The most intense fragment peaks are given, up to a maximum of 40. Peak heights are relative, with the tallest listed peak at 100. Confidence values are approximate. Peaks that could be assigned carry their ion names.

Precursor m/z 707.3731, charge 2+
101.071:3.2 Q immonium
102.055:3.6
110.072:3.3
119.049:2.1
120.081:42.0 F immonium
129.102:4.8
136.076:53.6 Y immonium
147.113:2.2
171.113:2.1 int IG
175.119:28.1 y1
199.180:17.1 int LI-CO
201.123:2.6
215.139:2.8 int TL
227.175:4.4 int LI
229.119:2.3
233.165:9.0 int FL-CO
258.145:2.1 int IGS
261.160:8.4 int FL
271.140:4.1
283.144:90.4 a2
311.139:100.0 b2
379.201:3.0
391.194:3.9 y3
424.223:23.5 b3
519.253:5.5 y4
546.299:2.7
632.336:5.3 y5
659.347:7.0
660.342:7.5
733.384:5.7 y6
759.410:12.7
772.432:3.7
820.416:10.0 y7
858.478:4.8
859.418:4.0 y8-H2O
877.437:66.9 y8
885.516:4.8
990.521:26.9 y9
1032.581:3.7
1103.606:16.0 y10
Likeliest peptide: YFLIGSTLQTDR
Certainty: 99%
Other candidates: none
Precursor error: +1.2 ppm | Bonds covered: 9 of 11 | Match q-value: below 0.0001 | Organism: Aliivibrio salmonicida | Precursor neutral mass: 1412.732 Da | Order not fixed by the main ion series: Y1-F2, T10-D11

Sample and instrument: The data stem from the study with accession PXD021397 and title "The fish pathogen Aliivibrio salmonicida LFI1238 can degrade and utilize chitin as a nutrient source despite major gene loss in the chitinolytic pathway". Organism(s): Aliivibrio salmonicida LFI1238. Sample conditions: strain: LFI1238; medium: minimal medium with 1% beta-chitin as sole carbon source; time: mid-exponential phase. Peptides were generated by digestion with trypsin. The fragmentation method was HCD, and the measurements were made on Q Exactive.